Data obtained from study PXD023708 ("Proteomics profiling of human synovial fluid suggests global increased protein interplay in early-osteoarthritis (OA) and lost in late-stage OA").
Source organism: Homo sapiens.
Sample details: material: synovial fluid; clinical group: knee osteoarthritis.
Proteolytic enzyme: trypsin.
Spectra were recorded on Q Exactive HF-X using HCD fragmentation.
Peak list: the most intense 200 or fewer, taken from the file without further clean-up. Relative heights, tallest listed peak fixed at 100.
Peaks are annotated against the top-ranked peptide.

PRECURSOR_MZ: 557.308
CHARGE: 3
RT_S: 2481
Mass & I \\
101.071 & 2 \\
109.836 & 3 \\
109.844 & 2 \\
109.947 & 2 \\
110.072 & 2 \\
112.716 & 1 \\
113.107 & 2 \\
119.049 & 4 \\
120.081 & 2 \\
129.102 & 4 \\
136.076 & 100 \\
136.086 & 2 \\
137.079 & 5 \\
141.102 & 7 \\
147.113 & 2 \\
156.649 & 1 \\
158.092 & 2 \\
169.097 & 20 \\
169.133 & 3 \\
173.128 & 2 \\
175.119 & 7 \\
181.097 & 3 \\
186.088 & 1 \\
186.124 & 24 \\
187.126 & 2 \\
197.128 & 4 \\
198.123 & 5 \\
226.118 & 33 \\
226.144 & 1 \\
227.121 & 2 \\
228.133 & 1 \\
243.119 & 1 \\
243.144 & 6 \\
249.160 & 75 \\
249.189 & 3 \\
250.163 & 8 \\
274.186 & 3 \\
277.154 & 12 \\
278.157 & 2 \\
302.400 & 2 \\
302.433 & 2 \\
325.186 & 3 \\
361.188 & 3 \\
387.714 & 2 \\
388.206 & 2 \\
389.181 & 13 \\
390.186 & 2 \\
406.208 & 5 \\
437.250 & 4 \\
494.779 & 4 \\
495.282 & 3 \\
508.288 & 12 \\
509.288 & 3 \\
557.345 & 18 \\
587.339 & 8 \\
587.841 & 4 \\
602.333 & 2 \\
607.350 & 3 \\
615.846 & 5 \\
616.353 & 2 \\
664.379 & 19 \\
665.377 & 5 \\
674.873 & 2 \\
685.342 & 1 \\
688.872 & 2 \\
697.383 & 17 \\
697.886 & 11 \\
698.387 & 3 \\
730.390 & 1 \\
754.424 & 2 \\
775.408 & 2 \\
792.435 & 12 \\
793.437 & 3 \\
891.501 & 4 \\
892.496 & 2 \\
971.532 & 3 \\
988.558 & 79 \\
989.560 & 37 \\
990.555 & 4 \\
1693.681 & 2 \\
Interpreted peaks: 175.119 = y1, 274.186 = y2, 437.250 = y3, 508.288 = y4, 607.350 = y5, 664.379 = y6, 792.435 = y7, 891.501 = y8, 988.558 = y9, 494.779 = y9^2, 587.339 = y10^2, 615.846 = y11^2, 697.383 = y12^2, 277.154 = b2, 158.092 = y1-17, 775.408 = y7-17, 388.206 = y7-17^2, 971.532 = y9-17, 688.872 = y12-17^2, 249.160 = a2, 169.133 = internal-PV-28, 186.088 = internal-QG, 197.128 = internal-PV, 228.133 = internal-VQ, 243.144 = internal-GK(+57.02), 325.186 = internal-PVQ, 406.208 = internal-YGK(+57.02), 101.071 = immonium Q, 136.076 = immonium Y, 137.079 = immonium Y+i, 250.163 = a2+i, 278.157 = b2+i, 495.282 = y9^2+i, 509.288 = y4+i, 587.841 = y10^2+i, 616.353 = y11^2+i, 665.377 = y6+i, 697.886 = y12^2+i, 698.387 = y12^2+2i, 793.437 = y7+i, 892.496 = y8+i, 989.560 = y9+i, 990.555 = y9+2i
Matches:
- YIYGK(+57.02)PVQGVAYVR (90%)
Molecular formula: C79H120N20O20 | Share of listed intensity explained: 73% | Backbone bonds with an ion: 12 of 13 | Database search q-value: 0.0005 | Residues the ladder does not order: Y1-I2